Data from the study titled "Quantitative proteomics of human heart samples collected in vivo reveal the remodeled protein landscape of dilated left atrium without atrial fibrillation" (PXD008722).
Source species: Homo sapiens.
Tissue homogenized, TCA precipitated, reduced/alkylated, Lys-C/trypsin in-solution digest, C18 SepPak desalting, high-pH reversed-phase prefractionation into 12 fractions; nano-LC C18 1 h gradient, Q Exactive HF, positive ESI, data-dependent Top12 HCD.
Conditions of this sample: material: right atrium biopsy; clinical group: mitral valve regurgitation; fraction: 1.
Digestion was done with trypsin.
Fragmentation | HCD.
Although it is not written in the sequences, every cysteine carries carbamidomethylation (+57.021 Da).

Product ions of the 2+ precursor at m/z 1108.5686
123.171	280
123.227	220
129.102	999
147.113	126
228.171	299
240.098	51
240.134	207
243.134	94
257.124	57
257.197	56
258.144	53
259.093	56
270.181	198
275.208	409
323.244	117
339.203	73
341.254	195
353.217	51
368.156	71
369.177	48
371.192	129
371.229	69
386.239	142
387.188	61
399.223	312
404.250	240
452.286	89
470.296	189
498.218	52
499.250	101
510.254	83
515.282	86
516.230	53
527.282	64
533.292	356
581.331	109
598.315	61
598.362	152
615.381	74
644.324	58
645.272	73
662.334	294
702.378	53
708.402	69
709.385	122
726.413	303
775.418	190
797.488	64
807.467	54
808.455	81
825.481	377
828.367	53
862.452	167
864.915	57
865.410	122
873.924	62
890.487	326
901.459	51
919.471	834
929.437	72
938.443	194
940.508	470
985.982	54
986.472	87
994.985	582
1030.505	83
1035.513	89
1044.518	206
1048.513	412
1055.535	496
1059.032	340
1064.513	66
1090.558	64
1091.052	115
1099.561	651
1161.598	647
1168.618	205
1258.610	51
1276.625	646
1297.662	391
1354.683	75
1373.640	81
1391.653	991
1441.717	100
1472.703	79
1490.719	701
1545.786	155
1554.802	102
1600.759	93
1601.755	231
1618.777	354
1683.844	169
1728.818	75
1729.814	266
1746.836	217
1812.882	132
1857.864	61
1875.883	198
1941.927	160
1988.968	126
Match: VKLEQQVDDLEGSLEQ[Deamidated]EKK, probability 0.99
Chemical formula: C94H158N24O37 | Intensity explained: 86% | Backbone bonds with an ion: 18 of 18 | Residues the ladder does not order: none
Ions assigned: y1-H2O 129.102, y1 147.113, b2 228.171, internal EK-H2O 240.134, internal LE 243.134, internal QQ 257.124, y2-H2O 257.197, internal EK 258.144, internal EQ[Deamidated] 259.093, y2 275.208, b3-H2O 323.244, b3 341.254, internal KLE-H2O 353.217, internal Q[Deamidated]EK-H2O 369.177, internal LEQ 371.192, internal KLE 371.229, y3-H2O 386.239, internal Q[Deamidated]EK 387.188, y3 404.250, b4-H2O 452.286, b4 470.296, internal LEQQ 499.250, y4-H2O 515.282, internal EQ[Deamidated]EK 516.230, y4 533.292, b5-NH3 581.331, y5-H2O 644.324, y5 662.334, b6-H2O 708.402, b6-NH3 709.385, b6 726.413, y6 775.418, a7 797.488, b7-H2O 807.467, b7-NH3 808.455, b7 825.481, y7 862.452, y15-H2O++ 864.915, y15-NH3++ 865.410, y15++ 873.924, y8-H2O 901.459, y8 919.471, y16-H2O++ 929.437, y16++ 938.443, b8 940.508, y17-H2O++ 985.982, y17-NH3++ 986.472, y17++ 994.985, y9-H2O 1030.505, b18++ 1035.513, y9 1048.513, b9 1055.535, y18++ 1059.032, precursor-H2O++ 1099.561, y10 1161.598, b10 1168.618, y11-H2O 1258.610, y11 1276.625, b11 1297.662, b12 1354.683, y12-H2O 1373.640, y12 1391.653, b13 1441.717, y13-H2O 1472.703, y13 1490.719, b14 1554.802, y14-H2O 1600.759, y14-NH3 1601.755, y14 1618.777, b15 1683.844, y15-H2O 1728.818, y15-NH3 1729.814, y15 1746.836, b16 1812.882, y16-H2O 1857.864, y16 1875.883, b17 1941.927, y17 1988.968